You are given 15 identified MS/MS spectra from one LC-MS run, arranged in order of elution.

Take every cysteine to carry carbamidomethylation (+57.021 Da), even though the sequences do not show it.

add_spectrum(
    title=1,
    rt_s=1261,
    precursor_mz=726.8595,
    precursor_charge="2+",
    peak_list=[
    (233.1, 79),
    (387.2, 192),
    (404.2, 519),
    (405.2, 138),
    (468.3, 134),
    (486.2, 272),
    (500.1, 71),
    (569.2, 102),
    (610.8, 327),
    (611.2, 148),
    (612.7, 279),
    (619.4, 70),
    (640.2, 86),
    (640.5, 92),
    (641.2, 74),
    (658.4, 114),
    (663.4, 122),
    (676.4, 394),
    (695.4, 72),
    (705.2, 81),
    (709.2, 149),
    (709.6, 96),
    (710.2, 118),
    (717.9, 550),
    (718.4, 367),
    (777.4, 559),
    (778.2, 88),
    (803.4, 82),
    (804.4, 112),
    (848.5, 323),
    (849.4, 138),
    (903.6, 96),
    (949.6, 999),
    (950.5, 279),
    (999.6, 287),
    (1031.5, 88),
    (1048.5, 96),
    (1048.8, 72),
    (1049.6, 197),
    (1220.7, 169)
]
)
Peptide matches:
* TMATVTATGSKPCK | very high
Modifications: only the fixed ones
Error: -4.7 ppm
Bonds covered: 7 of 13
Marked peaks:
404.2 → y3
619.4 → y5
777.4 → y7
848.5 → y8
949.6 → y9
1048.5 → y10
1220.7 → y12
610.8 → y12 2+
233.1 → b2
405.2 → b4
1049.6 → b11
486.2 → b5-H2O
387.2 → b4-H2O or y3-NH3
658.4 → b7-H2O or y6-H2O
676.4 → y6 or b7
1031.5 → b11-H2O or y10-NH3
717.9 → prec-H2O 2+
849.4 → y8 isotope
950.5 → y9 isotope

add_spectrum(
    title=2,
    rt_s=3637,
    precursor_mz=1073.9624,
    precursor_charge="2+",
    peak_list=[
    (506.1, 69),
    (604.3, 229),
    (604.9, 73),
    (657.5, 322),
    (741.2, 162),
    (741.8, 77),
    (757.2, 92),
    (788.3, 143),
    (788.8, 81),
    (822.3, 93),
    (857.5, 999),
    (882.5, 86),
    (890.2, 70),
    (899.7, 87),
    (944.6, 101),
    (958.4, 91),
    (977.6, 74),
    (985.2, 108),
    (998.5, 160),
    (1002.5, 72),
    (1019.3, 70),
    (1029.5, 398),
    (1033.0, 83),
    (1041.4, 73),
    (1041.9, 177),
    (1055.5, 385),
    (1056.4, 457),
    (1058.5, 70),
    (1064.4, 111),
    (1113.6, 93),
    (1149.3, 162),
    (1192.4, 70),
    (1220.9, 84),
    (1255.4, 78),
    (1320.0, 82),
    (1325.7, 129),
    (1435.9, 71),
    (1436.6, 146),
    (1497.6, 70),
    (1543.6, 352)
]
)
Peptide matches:
* ISACM[+15.9949]DQPDDSGLHPFQGR | high
Modifications: oxidation on M5
Error: -4.9 ppm
Bonds covered: 6 of 18
Marked peaks:
604.3 → y5
741.2 → y6
998.5 → y9
1113.6 → y10
1325.7 → y12
822.3 → b7
1149.3 → b10
1543.6 → b14
958.4 → b17 2+
1435.9 → y13-H2O
1436.6 → y13-NH3

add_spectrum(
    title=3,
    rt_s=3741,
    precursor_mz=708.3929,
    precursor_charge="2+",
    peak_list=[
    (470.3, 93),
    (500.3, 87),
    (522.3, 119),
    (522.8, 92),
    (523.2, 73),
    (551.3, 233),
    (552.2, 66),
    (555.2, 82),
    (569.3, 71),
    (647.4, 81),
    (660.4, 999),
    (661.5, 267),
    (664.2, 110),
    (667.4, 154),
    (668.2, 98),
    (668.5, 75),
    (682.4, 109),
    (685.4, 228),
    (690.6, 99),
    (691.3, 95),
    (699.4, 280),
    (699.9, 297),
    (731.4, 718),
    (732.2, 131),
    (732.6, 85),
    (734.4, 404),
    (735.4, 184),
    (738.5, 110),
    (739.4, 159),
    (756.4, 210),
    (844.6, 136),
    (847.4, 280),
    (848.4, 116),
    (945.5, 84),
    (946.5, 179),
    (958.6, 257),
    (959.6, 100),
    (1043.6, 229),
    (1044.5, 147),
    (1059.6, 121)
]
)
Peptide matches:
* VTGSLNLAPTSTVR | high
Modifications: none
Error: -4.8 ppm
Bonds covered: 4 of 13
Marked peaks:
660.4 → y6
731.4 → y7
844.6 → y8
958.6 → y9
685.4 → b7
756.4 → b8
555.2 → b6-NH3
667.4 → b7-H2O
738.5 → b8-H2O
739.4 → b8-NH3
699.4 → prec-H2O 2+
661.5 → y6 isotope
732.2 → y7 isotope
959.6 → y9 isotope

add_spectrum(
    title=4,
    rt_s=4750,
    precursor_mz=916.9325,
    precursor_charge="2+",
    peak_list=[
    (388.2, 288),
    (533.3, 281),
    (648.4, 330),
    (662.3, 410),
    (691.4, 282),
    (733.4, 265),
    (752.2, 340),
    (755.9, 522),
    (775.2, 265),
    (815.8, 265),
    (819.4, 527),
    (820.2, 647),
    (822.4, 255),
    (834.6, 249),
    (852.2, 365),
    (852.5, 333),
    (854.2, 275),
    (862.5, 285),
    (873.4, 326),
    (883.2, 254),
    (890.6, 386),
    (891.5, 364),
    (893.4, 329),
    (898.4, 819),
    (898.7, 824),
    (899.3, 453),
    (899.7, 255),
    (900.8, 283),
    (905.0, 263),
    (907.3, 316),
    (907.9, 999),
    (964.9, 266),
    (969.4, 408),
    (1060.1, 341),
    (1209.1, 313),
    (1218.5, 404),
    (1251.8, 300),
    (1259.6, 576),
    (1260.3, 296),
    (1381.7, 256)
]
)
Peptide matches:
* QLEDEQQQTAEWLSK | high
Modifications: none
Error: -4.6 ppm
Bonds covered: 5 of 14
Marked peaks:
533.3 → y4
662.3 → y5
733.4 → y6
834.6 → y7
1218.5 → y10
854.2 → b7-NH3
907.9 → prec-H2O 2+

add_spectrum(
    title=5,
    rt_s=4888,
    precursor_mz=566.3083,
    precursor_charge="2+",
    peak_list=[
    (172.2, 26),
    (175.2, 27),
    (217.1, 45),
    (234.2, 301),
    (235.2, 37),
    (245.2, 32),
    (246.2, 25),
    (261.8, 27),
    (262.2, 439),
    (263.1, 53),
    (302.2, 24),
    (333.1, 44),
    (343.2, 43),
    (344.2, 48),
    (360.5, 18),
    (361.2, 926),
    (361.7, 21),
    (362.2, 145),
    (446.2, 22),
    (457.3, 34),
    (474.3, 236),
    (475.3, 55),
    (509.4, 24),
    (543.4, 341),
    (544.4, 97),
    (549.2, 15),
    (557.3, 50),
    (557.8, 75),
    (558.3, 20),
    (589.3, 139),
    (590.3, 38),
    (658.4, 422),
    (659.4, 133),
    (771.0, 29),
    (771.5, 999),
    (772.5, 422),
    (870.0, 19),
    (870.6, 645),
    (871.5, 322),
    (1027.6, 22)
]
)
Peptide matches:
* NFVLDPSIAR | very high
Modifications: none
Error: -5.6 ppm
Bonds covered: 6 of 9
Marked peaks:
175.2 → y1
543.4 → y5
658.4 → y6
771.5 → y7
870.6 → y8
509.4 → y9 2+
262.2 → b2
361.2 → b3
474.3 → b4
589.3 → b5
245.2 → b2-NH3
343.2 → b3-H2O
344.2 → b3-NH3
457.3 → b4-NH3
234.2 → a2
333.1 → a3
557.3 → prec-H2O 2+
475.3 → b4 isotope
544.4 → y5 isotope
590.3 → b5 isotope
659.4 → y6 isotope
772.5 → y7 isotope
871.5 → y8 isotope

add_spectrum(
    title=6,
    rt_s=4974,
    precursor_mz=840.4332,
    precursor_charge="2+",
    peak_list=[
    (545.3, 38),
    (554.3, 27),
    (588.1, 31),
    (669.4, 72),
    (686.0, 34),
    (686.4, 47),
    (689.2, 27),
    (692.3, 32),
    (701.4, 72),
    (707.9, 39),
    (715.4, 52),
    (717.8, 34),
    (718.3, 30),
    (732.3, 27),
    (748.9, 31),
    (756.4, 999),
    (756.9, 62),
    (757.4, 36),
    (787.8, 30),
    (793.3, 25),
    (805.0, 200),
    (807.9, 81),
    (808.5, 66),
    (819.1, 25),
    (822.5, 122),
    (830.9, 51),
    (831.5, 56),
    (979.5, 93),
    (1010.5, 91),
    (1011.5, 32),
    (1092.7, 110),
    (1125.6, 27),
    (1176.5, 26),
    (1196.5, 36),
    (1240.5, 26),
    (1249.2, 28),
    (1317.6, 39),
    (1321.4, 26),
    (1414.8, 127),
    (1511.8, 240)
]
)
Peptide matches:
* APPPPADVTTIAAAEMK | high
Modifications: none
Error: -4.9 ppm
Bonds covered: 4 of 16
Marked peaks:
1317.6 → y13
1414.8 → y14
707.9 → y14 2+
1511.8 → y15
756.4 → y15 2+
805.0 → y16 2+
715.4 → y7-H2O
831.5 → prec-H2O 2+

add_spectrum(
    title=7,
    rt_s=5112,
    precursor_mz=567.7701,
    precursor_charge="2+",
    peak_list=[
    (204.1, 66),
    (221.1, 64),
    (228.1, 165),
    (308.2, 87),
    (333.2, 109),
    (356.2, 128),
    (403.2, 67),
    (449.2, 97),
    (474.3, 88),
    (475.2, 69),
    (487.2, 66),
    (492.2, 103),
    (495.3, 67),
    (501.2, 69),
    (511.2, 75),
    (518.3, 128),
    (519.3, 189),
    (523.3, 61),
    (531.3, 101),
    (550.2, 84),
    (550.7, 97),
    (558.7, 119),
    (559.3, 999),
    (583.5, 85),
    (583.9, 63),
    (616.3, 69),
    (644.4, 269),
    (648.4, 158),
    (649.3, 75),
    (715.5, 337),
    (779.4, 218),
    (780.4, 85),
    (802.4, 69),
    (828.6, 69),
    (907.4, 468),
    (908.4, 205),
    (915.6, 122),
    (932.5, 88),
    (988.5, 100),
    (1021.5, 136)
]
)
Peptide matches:
* INQMEWWK | very high
Modifications: none
Error: -6.3 ppm
Bonds covered: 7 of 7
Marked peaks:
333.2 → y2
519.3 → y3
648.4 → y4
779.4 → y5
907.4 → y6
1021.5 → y7
511.2 → y7 2+
228.1 → b2
356.2 → b3
487.2 → b4
616.3 → b5
802.4 → b6
988.5 → b7
501.2 → y3-H2O
558.7 → prec-H2O 2+
649.3 → y4 isotope
780.4 → y5 isotope
908.4 → y6 isotope

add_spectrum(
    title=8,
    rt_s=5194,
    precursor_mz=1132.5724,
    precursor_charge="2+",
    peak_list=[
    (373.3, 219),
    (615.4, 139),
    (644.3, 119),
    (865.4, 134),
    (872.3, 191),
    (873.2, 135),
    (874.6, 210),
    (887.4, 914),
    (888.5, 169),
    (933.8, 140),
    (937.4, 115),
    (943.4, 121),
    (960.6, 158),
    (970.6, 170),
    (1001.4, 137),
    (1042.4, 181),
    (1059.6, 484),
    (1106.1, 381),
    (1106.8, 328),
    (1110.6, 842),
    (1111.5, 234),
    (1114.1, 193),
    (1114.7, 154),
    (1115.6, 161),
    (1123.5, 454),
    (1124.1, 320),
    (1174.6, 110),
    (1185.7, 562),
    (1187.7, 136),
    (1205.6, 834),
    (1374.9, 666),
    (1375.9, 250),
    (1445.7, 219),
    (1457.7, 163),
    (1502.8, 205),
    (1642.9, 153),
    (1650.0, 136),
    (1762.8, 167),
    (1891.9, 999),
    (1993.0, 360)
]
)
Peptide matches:
* VYVENGQLRPFSCVIETPR | high
Modifications: only the fixed ones
Error: -5.2 ppm
Bonds covered: 8 of 18
Marked peaks:
373.3 → y3
615.4 → y5
874.6 → y7
1205.6 → y10
887.4 → y15 2+
1001.4 → y17 2+
1059.6 → b9
1650.0 → b14
1762.8 → b15
1891.9 → b16
1993.0 → b17
1187.7 → y10-H2O
1457.7 → y12-NH3
1642.9 → y14-NH3
644.3 → b6-H2O
1042.4 → b9-NH3
1123.5 → prec-H2O 2+

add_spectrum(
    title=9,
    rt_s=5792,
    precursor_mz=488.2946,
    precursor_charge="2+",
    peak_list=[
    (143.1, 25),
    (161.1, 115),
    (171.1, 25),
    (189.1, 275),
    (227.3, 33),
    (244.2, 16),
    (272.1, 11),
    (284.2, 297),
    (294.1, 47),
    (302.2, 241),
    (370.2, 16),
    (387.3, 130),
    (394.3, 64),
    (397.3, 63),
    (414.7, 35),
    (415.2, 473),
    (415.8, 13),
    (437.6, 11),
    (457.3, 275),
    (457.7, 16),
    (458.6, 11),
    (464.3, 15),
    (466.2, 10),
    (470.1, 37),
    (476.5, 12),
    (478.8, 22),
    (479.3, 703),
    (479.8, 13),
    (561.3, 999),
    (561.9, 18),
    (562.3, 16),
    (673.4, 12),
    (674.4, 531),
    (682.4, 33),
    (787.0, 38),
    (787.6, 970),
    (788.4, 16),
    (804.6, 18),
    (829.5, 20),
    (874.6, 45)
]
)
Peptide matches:
* TSLLPGLFK | very high
Modifications: none
Error: -5.6 ppm
Bonds covered: 6 of 8
Marked peaks:
294.1 → y2
561.3 → y5
674.4 → y6
787.6 → y7
394.3 → y7 2+
874.6 → y8
189.1 → b2
302.2 → b3
415.2 → b4
682.4 → b7
829.5 → b8
171.1 → b2-H2O
284.2 → b3-H2O
397.3 → b4-H2O
161.1 → a2
387.3 → a4
479.3 → prec-H2O 2+
788.4 → y7 isotope

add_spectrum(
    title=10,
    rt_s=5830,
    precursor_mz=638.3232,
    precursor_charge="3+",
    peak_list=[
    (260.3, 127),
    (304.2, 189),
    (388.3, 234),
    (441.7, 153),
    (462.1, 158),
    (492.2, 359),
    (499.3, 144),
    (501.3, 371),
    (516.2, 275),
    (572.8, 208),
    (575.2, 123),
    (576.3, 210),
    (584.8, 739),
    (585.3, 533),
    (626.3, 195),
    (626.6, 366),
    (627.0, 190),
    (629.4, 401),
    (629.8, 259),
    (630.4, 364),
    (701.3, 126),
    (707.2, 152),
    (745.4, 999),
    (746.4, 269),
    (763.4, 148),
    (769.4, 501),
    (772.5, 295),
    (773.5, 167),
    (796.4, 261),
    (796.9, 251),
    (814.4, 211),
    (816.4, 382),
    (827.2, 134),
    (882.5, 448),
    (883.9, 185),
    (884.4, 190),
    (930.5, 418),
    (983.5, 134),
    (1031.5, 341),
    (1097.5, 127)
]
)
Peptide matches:
* FGVTSNYLTNADELQIK | very high
Modifications: none
Error: -5.2 ppm
Bonds covered: 11 of 16
Marked peaks:
260.3 → y2
388.3 → y3
501.3 → y4
630.4 → y5
745.4 → y6
816.4 → y7
930.5 → y8
1031.5 → y9
516.2 → y9 2+
572.8 → y10 2+
304.2 → b3
769.4 → b7
882.5 → b8
441.7 → b8 2+
983.5 → b9
1097.5 → b10
584.8 → b11 2+
707.2 → b13 2+
763.4 → b14 2+
884.4 → b16 2+
796.4 → y14-H2O 2+
492.2 → b5 or b9 2+
746.4 → y6 isotope

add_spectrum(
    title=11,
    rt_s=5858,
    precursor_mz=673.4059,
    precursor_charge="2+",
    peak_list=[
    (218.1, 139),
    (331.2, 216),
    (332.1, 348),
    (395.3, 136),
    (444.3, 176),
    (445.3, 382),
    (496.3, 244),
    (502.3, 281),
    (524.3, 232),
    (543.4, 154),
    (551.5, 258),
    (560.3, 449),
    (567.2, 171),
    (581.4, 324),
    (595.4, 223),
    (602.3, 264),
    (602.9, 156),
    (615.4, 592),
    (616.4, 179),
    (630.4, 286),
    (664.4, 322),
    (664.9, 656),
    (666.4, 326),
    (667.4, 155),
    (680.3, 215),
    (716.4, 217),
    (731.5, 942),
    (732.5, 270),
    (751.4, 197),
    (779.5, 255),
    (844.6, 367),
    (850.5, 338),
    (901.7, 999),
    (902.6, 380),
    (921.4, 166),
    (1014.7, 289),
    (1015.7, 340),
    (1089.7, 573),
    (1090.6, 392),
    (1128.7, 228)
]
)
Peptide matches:
* LAM[+15.9949]LGITSVLIAK | very high
Modifications: oxidation on M3
Error: -5.8 ppm
Bonds covered: 10 of 12
Marked peaks:
218.1 → y2
331.2 → y3
444.3 → y4
543.4 → y5
630.4 → y6
731.5 → y7
844.6 → y8
901.7 → y9
1014.7 → y10
581.4 → y11 2+
332.1 → b3
445.3 → b4
502.3 → b5
615.4 → b6
716.4 → b7
1015.7 → b10
1128.7 → b11
664.4 → prec-H2O 2+
616.4 → b6 isotope
732.5 → y7 isotope

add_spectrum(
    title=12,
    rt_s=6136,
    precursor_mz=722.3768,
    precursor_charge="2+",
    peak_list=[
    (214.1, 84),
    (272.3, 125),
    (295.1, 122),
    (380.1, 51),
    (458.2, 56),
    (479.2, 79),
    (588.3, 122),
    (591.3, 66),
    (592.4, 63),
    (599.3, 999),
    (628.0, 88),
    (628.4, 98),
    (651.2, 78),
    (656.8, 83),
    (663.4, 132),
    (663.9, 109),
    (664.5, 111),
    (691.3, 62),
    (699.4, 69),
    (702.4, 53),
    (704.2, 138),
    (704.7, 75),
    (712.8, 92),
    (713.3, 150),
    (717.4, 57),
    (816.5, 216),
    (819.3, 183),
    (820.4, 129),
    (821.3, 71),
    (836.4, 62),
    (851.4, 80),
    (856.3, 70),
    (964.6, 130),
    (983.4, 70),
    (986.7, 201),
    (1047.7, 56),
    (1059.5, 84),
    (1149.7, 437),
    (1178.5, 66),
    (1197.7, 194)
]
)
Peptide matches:
* FM[+15.9949]YGLVEGLTGIK | high
Modifications: oxidation on M2
Error: -6.2 ppm
Bonds covered: 5 of 12
Marked peaks:
588.3 → y6
717.4 → y7
816.5 → y8
986.7 → y10
1149.7 → y11
295.1 → b2
458.2 → b3
628.4 → b5
856.3 → b7
713.3 → prec-H2O 2+

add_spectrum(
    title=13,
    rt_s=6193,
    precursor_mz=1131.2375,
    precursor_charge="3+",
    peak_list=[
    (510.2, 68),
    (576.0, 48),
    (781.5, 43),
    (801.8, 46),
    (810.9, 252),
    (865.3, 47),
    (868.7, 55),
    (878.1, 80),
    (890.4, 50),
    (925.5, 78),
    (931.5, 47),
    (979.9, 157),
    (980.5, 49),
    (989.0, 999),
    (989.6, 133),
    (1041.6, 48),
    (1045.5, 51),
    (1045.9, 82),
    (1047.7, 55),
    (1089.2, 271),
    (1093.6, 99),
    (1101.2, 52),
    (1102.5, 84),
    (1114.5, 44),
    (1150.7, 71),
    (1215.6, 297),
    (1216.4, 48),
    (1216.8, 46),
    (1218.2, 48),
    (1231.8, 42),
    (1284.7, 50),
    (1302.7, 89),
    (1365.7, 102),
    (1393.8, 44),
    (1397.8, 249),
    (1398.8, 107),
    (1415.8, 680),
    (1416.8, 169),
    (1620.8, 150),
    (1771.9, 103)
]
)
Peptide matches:
* VIVIYNDNGQVSLPTGTPSAGGTGPAGSLSAYTAR | high
Modifications: none
Error: -4.4 ppm
Bonds covered: 12 of 34
Marked peaks:
510.2 → y4
781.5 → y7
925.5 → y9
1093.6 → y11
1150.7 → y12
576.0 → y12 2+
1365.7 → y15
1620.8 → y18
810.9 → y18 2+
890.4 → y20 2+
989.0 → y22 2+
1045.9 → y23 2+
1089.2 → y24 2+
931.5 → b8
1215.6 → b11
1302.7 → b12
1415.8 → b13
1771.9 → b17
979.9 → y22-H2O 2+
1393.8 → y30-H2O 2+
1284.7 → b12-H2O
1397.8 → b13-H2O
1398.8 → b13-H2O isotope
1416.8 → b13 isotope

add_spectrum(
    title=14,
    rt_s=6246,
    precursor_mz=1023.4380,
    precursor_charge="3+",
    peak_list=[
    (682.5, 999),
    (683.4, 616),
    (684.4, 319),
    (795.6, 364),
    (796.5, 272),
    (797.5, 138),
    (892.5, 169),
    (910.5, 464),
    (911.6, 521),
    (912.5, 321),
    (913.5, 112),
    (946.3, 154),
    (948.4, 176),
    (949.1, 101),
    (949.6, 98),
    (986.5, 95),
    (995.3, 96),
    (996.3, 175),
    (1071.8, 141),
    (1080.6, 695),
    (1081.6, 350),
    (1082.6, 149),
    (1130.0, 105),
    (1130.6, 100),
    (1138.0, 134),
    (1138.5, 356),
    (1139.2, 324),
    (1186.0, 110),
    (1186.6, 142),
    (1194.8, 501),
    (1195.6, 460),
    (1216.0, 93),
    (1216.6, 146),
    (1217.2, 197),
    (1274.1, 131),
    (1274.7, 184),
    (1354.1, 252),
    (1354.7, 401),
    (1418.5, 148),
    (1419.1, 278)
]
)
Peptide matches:
* SFECDGDTYVLDKAEEEGIDLPYSCR | high
Modifications: only the fixed ones
Error: -4.6 ppm
Bonds covered: 7 of 25
Marked peaks:
682.5 → y5
795.6 → y6
910.5 → y7
1080.6 → y9
948.4 → y16 2+
1130.0 → y19 2+
1216.0 → y21 2+
995.3 → b17 2+
1138.0 → b20 2+
892.5 → y7-H2O
1081.6 → y9 isotope

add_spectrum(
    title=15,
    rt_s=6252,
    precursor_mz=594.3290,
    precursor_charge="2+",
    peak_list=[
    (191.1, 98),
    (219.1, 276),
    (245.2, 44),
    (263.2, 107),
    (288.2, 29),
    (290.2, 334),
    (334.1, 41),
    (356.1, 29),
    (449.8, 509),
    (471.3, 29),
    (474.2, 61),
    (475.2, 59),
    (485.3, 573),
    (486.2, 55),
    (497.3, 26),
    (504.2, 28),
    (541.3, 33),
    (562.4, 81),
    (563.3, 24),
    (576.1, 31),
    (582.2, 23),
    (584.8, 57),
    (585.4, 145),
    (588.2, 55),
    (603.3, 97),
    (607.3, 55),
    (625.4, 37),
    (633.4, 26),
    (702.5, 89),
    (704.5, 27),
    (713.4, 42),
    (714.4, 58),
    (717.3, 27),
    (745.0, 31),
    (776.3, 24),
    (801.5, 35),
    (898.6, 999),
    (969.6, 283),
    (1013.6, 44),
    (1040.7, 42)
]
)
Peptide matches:
* FAAPVVEWLR | very high
Modifications: none
Error: -5.4 ppm
Bonds covered: 9 of 9
Marked peaks:
288.2 → y2
474.2 → y3
603.3 → y4
702.5 → y5
801.5 → y6
898.6 → y7
449.8 → y7 2+
969.6 → y8
485.3 → y8 2+
1040.7 → y9
219.1 → b2
290.2 → b3
714.4 → b7
1013.6 → b9
191.1 → a2

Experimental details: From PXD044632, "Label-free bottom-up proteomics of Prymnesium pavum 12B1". The sample was sourced from Prymnesium parvum. The proteins were cleaved with trypsin. For these measurements the instrument was Orbitrap Fusion and fragmentation was done by CID. Low-resolution MS/MS; allow 0.5 m/z on fragment masses.